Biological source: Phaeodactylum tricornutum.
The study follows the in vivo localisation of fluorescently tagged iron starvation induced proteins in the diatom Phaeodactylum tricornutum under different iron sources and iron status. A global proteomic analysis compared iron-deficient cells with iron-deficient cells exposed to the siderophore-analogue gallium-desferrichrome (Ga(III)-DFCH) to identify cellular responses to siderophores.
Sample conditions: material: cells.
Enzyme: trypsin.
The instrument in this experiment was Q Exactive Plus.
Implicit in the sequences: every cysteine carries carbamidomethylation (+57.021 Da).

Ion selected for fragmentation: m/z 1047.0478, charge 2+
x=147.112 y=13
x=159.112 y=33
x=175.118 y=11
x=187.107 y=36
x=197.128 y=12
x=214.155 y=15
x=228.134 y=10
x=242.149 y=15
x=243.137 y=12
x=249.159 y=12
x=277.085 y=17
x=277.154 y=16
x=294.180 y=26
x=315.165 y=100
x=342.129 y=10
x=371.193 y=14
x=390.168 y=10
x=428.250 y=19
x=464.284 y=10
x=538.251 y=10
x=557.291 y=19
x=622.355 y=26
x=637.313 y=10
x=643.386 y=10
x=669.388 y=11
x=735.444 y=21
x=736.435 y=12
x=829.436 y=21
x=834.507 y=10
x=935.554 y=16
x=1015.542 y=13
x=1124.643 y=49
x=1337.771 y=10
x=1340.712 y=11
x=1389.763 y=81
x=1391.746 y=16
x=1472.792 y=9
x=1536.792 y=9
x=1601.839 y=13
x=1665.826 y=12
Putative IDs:
  SVQIEM(+15.99)PEDLTVISAAVFK (99%)
Elemental formula: C93H153N21O31S; Error: +2.3 ppm; Share of listed intensity explained: 72%; Cleavages seen: 12 of 18; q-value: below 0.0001; From protein: Acetyl-coa carboxylase (ACC1, B7G7S4); Location: 597-615; Organism: Phaeodactylum tricornutum; Precursor neutral mass: 2092.081 Da
Peak labels:
147.112 y1
159.112 a2
187.107 b2
214.155 QI-CO internal
228.134 VQ internal
242.149 QI internal
277.085 EM(+15.99) internal
277.154 y2-NH3
294.180 y2
315.165 b3
342.129 PED internal
371.193 QIE internal
390.168 IEM(+15.99) internal
428.250 b4
464.284 y4
557.291 b5
622.355 y6
735.444 y7
834.507 y8
935.554 y9
1389.763 y13
1472.792 y14-CH4SO
1536.792 y14
1601.839 y15-CH4SO
1665.826 y15